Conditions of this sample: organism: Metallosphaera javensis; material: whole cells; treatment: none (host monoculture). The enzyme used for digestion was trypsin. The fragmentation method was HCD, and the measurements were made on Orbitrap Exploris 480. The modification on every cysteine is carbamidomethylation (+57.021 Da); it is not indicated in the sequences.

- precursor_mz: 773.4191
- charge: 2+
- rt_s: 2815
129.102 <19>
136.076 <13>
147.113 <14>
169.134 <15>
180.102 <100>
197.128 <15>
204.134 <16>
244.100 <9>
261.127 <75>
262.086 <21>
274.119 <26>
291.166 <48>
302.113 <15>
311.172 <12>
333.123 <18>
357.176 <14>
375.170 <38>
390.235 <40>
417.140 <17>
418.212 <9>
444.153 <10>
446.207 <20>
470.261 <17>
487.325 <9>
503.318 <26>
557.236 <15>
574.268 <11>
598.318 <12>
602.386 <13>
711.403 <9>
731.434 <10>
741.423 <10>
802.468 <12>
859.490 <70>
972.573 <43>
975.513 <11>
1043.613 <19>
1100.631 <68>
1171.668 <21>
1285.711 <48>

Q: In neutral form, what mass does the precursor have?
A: The m/z less the proton mass (1.00728), all multiplied by 2, is 1544.824 Da.

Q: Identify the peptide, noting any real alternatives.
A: IM(ox)NAGALGAEVIVSGK
Assignment confidence: 0.99

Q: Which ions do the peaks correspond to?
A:
| m/z | ion |
|---|---|
| 129.102 | y1-H2O+ |
| 147.113 | y1+ |
| 197.128 | b2-CH4SO+ |
| 204.134 | y2+ |
| 261.127 | b2+ |
| 262.086 | internal M(ox)N |
| 291.166 | y3+ |
| 311.172 | b3-CH4SO+ |
| 333.123 | internal M(ox)NA |
| 357.176 | internal GAEV |
| 375.170 | b3+ |
| 390.235 | y4+ |
| 418.212 | a4+ |
| 446.207 | b4+ |
| 503.318 | y5+ |
| 557.236 | b6-NH3+ |
| 574.268 | b6+ |
| 602.386 | y6+ |
| 731.434 | y7+ |
| 741.423 | precursor-CH4SO++ |
| 802.468 | y8+ |
| 859.490 | y9+ |
| 972.573 | y10+ |
| 1043.613 | y11+ |
| 1100.631 | y12+ |
| 1171.668 | y13+ |
| 1285.711 | y14+ |

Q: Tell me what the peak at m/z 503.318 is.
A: The m/z 503.318 peak is y5+, meaning the last 5 residues (IVSGK), charge 1+.

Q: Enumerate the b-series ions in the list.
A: b2, b3, b4 and b6.

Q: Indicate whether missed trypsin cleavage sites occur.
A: None present.

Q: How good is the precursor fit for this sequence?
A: The expected m/z is 773.4189, making the error +0.3 ppm.